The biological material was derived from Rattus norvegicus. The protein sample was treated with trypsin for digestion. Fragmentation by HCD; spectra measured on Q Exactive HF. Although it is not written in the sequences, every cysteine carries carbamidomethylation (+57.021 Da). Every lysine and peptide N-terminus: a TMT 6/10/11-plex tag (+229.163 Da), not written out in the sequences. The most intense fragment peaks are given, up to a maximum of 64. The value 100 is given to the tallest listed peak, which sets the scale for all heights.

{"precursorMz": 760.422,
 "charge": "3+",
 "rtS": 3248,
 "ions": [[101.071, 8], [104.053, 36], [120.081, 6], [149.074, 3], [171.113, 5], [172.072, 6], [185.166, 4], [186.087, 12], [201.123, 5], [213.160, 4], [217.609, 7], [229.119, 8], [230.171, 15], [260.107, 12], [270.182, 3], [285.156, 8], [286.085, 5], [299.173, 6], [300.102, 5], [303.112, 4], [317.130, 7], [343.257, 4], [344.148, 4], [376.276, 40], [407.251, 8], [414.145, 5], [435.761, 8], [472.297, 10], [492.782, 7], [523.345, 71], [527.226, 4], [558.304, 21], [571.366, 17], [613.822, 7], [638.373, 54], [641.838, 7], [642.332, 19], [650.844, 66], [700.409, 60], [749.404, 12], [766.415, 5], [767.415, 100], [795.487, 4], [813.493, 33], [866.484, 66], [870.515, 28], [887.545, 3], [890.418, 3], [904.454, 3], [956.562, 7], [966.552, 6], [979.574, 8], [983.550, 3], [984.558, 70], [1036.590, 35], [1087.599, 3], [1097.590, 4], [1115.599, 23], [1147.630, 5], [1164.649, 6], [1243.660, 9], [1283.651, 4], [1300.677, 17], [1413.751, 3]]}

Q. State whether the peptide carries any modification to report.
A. No, none.

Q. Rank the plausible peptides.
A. LEVELGNMQGLVEDFK, confident, 99%

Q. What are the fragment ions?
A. 101.071 -> Imm-Q, 104.053 -> Imm-M, 120.081 -> Imm-F, 171.113 -> int(LG), 172.072 -> int(GN), 185.166 -> int(LV-CO), 186.087 -> int(QG), 201.123 -> int(EV-CO), 213.160 -> int(LV), 229.119 -> int(EV), 230.171 -> whole tag, 260.107 -> int(MQ), 270.182 -> int(GLV), 285.156 -> int(LGN), 299.173 -> int(QGL), 303.112 -> int(GNM), 317.130 -> int(MQG), 343.257 -> b1, 344.148 -> int(VED), 376.276 -> y1, 472.297 -> b2, 523.345 -> y2, 571.366 -> b3, 638.373 -> y3, 700.409 -> b4, 749.404 -> y4-H2O, 767.415 -> y4, 795.487 -> b5-H2O, 813.493 -> b5, 866.484 -> y5, 870.515 -> b6, 956.562 -> a7, 966.552 -> b7-H2O, 979.574 -> y6, 984.558 -> b7, 1036.590 -> y7, 1087.599 -> a8, 1097.590 -> b8-H2O, 1115.599 -> b8, 1147.630 -> y8-NH3, 1164.649 -> y8, 1243.660 -> b9, 1283.651 -> b10-NH3, 1300.677 -> b10

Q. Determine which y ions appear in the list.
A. y1, y2, y3, y4, y5, y6, y7 and y8.

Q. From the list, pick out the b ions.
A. b1, b2, b3, b4, b5, b6, b7, b8, b9 and b10.